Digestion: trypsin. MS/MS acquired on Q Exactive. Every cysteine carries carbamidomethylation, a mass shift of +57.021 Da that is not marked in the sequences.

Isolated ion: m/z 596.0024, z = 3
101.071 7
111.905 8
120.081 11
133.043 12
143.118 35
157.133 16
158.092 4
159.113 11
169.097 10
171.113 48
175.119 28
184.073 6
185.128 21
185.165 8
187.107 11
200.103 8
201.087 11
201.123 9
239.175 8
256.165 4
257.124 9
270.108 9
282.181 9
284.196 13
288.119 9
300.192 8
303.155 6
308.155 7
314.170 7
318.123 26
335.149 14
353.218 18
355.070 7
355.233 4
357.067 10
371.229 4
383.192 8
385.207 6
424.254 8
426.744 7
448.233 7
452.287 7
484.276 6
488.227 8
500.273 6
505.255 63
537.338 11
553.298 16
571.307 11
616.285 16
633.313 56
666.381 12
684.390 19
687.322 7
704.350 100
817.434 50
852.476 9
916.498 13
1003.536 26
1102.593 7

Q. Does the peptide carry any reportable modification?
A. No reportable modification.

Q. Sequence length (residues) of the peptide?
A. 17 residues.

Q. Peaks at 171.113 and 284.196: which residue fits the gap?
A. A difference of 113.083 is observed; it matches leucine or isoleucine (L/I), residue mass 113.084.

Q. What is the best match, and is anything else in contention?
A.
- VALAESLVSVIAQGLCR - near certain

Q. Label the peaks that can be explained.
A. 101.071 (immonium Q), 133.043 (immonium C(cam)), 143.118 (a2), 157.133 (AL-CO internal), 158.092 (y1-NH3), 159.113 (VS-CO internal), 169.097 (VS-H2O internal), 171.113 (b2), 175.119 (y1), 185.128 (AL internal), 187.107 (VS internal), 200.103 (AQ internal), 201.087 (AE internal), 201.123 (SL internal), 256.165 (ALA internal), 257.124 (AQG internal), 270.108 (AES-H2O internal), 282.181 (SLV-H2O internal), 284.196 (b3), 288.119 (AES internal), 300.192 (SLV internal), 314.170 (LAE internal), 318.123 (y2-NH3), 335.149 (y2), 355.233 (b4), 371.229 (SVIA internal), 385.207 (ALAE internal), 448.233 (y3), 484.276 (b5), 488.227 (y4-NH3), 505.255 (y4), 553.298 (b6-H2O), 571.307 (b6), 616.285 (y5-NH3), 633.313 (y5), 666.381 (b7-H2O), 684.390 (b7), 687.322 (y6-NH3), 704.350 (y6), 817.434 (y7), 852.476 (b9-H2O), 916.498 (y8), 1003.536 (y9), 1102.593 (y10)

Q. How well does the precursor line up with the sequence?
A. The m/z calculates to 596.0012, so the error is +2.0 ppm.

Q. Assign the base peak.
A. Peak at m/z 704.350, assigned y6: the last 6 residues (AQGLCR), charge 1+.

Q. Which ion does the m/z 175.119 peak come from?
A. The signal at m/z 175.119 is annotated y1: the last residue (R), charge 1+.